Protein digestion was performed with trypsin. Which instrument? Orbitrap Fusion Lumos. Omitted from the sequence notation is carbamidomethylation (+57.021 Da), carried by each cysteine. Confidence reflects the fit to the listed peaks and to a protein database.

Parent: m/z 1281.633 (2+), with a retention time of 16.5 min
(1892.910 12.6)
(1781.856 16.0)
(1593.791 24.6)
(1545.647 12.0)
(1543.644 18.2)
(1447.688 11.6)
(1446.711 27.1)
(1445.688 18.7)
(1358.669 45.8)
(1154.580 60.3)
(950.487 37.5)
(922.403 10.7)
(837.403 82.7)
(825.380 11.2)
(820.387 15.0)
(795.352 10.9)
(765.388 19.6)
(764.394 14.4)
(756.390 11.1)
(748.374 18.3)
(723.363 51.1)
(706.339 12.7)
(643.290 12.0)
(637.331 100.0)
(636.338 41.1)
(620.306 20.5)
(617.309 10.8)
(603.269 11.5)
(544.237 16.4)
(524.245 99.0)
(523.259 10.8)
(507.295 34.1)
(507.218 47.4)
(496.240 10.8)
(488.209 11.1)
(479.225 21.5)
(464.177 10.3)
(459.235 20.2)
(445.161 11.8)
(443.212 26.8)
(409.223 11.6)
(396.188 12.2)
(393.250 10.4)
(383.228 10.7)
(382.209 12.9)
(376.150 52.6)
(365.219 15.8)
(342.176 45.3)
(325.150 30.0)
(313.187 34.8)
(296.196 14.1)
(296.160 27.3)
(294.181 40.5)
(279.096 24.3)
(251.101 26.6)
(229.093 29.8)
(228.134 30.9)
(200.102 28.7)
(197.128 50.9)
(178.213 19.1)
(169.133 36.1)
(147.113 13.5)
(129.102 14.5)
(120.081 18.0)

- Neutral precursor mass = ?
  Multiplying (m/z − 1.00728) by 2 gives a neutral mass of 2561.251 Da.

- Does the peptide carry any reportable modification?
  No reportable modification.

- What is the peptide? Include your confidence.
  QALNNLQSTFSGFGFINSENVFK
Match probability: 99%

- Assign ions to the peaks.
  immonium F at 120.081, y1-H2O+ at 129.102, y1+ at 147.113, b2+ at 200.102, LN internal at 228.134, NN internal at 229.093, y2+ at 294.181, b3-NH3+ at 296.160, b3+ at 313.187, LNN internal at 342.176, y3+ at 393.250, b4-H2O+ at 409.223, y4+ at 507.295, b5-H2O+ at 523.259, b5-NH3+ at 524.245, y5+ at 636.338, b6-NH3+ at 637.331, y6-NH3+ at 706.339, y6+ at 723.363, b7-H2O+ at 764.394, b7-NH3+ at 765.388, y7-NH3+ at 820.387, y7+ at 837.403, y8+ at 950.487, y10+ at 1154.580, y12+ at 1358.669, y13+ at 1445.688, b14-H2O+ at 1447.688